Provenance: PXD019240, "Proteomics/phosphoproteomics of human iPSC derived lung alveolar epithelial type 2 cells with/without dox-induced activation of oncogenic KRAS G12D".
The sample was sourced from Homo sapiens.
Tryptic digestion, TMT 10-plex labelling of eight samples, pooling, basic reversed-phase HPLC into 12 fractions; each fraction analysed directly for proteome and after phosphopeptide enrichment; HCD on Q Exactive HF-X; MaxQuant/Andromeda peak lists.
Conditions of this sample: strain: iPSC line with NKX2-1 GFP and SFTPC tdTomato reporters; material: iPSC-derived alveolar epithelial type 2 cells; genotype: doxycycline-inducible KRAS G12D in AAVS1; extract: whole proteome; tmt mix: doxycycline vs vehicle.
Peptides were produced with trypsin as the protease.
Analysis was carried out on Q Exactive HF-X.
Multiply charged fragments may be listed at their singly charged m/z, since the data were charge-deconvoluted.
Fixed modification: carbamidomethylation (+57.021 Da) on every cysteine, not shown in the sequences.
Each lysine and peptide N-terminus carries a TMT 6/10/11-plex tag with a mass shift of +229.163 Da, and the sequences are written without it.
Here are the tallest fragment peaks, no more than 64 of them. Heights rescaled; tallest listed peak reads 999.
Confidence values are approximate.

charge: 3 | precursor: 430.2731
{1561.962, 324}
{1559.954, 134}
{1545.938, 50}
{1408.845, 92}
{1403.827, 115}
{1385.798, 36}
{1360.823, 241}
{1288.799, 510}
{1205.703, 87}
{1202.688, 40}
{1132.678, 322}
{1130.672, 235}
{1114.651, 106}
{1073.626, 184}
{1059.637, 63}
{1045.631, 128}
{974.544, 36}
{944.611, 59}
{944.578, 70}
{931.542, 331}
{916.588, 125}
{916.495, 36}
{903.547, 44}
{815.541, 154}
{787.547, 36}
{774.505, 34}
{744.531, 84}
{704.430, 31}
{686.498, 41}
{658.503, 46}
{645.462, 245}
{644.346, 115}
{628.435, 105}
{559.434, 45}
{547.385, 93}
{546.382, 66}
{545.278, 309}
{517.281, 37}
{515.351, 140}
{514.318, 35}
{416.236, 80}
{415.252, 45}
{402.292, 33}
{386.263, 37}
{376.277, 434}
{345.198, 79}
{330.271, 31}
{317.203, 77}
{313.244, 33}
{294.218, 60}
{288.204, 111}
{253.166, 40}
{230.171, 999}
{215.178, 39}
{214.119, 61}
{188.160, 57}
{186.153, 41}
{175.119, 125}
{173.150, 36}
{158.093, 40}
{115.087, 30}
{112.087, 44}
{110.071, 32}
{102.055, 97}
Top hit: DAEVLRK
ID confidence: 95%
Molecular formula: C51[13C]8H103N13[15N]2O16 | Theoretical neutral mass: 1287.7916 Da | Precursor mass error: +4.5 ppm | Bonds covered: 5 of 6 | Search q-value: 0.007 | Organism: Homo sapiens
Assigned peaks: 376.28 = y1, 645.46 = y3, 744.53 = y4, 944.61 = y6, 345.20 = b1, 416.24 = b2, 545.28 = b3, 644.35 = b4, 515.35 = y2-NH3, 628.44 = y3-NH3, 317.20 = a1, 517.28 = a3, 1288.80 = parent, 102.06 = imm. E, 112.09 = imm. R-NH3, 230.17 = cleaved tag